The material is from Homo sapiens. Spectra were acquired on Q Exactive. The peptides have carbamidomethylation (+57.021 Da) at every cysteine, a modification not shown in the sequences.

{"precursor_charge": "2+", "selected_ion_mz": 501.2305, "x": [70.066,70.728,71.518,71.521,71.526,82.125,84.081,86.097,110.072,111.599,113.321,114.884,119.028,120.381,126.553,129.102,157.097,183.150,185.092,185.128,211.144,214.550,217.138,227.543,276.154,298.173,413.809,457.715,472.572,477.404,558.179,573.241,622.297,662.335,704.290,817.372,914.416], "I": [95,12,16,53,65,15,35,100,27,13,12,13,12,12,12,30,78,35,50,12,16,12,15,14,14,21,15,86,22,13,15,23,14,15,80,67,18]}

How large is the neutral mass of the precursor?
Using (m/z − 1.00728) × 2, the mass is 1000.446 Da.

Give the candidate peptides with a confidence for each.
  SPIMCHEK [99%]

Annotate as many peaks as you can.
ion	m/z
y2	276.154
y4	573.241
y5	704.290
y6	817.372
y7	914.416
y7(2+)	457.715
b2	185.092
b3	298.173
y1-H2O	129.102
a2	157.097
internal PI-CO	183.150
internal PI	211.144
internal MCHE	558.179
imm P	70.066
imm K-NH3	84.081
imm L/I	86.097
imm H	110.072

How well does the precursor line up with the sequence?
Expected m/z 501.2308; deviation -0.6 ppm.

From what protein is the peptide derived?
Mineralocorticoid receptor (NR3C2, P08235), residues 183 to 190.